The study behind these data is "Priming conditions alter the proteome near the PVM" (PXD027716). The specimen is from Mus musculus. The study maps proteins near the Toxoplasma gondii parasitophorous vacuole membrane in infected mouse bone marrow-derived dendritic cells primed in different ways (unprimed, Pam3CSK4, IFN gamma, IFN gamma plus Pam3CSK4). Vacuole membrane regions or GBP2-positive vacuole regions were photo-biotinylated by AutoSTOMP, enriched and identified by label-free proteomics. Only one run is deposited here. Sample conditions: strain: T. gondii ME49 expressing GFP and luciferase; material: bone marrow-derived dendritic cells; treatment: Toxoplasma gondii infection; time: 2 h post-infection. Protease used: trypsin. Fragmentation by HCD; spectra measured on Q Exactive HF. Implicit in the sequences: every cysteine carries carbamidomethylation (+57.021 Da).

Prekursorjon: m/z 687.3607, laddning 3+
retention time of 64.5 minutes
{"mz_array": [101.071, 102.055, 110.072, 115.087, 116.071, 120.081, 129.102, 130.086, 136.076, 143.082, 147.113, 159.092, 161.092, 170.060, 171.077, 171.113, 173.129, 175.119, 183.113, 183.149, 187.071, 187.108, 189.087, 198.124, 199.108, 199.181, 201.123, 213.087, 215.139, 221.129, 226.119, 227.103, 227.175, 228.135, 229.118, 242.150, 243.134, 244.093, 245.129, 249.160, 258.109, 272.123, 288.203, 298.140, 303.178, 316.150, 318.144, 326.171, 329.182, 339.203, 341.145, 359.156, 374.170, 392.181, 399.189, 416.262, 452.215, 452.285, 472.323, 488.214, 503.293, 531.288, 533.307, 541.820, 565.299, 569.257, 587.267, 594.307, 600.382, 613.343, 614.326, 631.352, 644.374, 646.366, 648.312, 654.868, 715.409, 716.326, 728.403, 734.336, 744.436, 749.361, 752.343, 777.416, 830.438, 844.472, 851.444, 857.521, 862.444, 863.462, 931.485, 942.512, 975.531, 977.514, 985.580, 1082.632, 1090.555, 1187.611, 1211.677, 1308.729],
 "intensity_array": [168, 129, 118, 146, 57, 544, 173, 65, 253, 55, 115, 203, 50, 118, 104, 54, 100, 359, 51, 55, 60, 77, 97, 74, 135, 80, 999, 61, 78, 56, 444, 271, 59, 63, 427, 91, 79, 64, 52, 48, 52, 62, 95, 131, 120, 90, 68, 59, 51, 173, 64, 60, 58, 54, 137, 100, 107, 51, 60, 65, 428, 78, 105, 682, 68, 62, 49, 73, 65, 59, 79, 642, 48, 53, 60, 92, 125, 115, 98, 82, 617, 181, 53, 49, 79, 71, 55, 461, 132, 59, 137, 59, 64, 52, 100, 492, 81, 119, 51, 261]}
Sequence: DLSTSTFPEPQLLQSIQR
Estimated confidence: very high
Chemical formula: C90H146N24O31; Share of listed intensity explained: 67%; Bonds covered: 14 of 17; Neutral mass: 2059.060 Da; Order not shown by the fragments: D1-L2, T4-T6
Annotation:
mz,ion
101.071,Imm-Q
102.055,Imm-E
120.081,Imm-F
161.092,internal-ST-CO
171.077,internal-ST-H2O
175.119,y1
189.087,internal-ST
198.124,internal-PQ-CO
199.108,internal-PE-CO
199.181,internal-LL-CO
201.123,a2
226.119,internal-PQ
227.103,internal-PE
227.175,internal-LL
229.118,b2
242.150,internal-QL
245.129,internal-FP
298.140,b3-H2O
303.178,y2
316.150,b3
329.182,internal-LQS
339.203,internal-PQL
374.170,internal-FPE
399.189,b4-H2O
416.262,y3
452.215,internal-PEPQ
452.285,internal-PQLL
503.293,y4
533.307,y9-NH3++
541.820,y9++
565.299,internal-PEPQL
587.267,b6-H2O
613.343,y5-H2O
614.326,y5-NH3
631.352,y5
654.868,y11++
728.403,y12++
734.336,b7-H2O
744.436,y6
752.343,b7
857.521,y7
985.580,y8
1082.632,y9
1211.677,y10
1308.729,y11